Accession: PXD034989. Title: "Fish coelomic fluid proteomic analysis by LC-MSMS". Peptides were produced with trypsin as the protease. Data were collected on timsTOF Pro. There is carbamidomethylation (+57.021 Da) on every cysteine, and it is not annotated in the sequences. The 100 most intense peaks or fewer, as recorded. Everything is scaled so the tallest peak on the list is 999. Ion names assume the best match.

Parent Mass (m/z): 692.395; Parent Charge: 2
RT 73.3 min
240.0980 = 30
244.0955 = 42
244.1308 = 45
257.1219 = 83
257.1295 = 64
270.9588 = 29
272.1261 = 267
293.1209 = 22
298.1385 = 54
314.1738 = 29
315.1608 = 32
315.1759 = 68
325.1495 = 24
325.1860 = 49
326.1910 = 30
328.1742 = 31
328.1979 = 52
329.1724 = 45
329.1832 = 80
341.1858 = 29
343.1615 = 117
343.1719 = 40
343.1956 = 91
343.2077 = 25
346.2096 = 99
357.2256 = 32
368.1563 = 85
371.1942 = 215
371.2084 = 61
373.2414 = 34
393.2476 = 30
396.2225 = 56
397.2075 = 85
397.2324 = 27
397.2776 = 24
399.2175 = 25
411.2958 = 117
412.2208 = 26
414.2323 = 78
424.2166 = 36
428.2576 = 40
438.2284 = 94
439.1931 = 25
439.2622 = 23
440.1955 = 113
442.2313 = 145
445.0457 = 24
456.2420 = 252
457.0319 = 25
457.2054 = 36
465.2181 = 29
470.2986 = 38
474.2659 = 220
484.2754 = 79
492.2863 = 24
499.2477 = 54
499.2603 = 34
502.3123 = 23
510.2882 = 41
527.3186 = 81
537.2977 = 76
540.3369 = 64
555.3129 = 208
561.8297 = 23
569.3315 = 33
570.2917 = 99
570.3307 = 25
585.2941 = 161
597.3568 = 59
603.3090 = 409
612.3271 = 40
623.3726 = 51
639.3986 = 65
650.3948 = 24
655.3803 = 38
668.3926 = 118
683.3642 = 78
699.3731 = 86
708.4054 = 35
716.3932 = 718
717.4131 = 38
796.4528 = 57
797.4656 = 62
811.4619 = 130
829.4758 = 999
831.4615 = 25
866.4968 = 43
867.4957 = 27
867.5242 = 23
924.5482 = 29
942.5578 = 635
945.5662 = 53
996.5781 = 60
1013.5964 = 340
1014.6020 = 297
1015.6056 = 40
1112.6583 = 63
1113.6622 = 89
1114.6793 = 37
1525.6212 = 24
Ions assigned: 346.2096 y3, 474.2659 y4, 603.3090 y5, 716.3932 y6, 829.4758 y7, 942.5578 y8, 1013.5964 y9, 1112.6583 y10, 272.1261 b3, 371.1942 b4, 442.2313 b5, 555.3129 b6, 668.3926 b7, 328.1979 y3-H2O, 329.1832 y3-NH3, 585.2941 y5-H2O, 699.3731 y6-NH3, 811.4619 y7-H2O, 924.5482 y8-H2O, 996.5781 y9-NH3, 597.3568 y11-H2O^2, 655.3803 y12-NH3^2, 424.2166 b5-H2O, 537.2977 b6-H2O, 650.3948 b7-H2O, 244.1308 a3, 343.1956 a4, 414.2323 a5, 527.3186 a6, 257.1219 internal QQ, 397.2776 internal VAIL, 411.2958 internal AILL, 457.2054 internal EQQA, 484.2754 internal LLEQ, 499.2477 internal LEQQ, 1014.6020 y9 13C, 1015.6056 y9 13C2
Top candidate: GDVVAILLEQQAK (99%)
Mods: none | Formula: C61H106N16O20 | Explained intensity: 68% | Observed mass: 1382.775 Da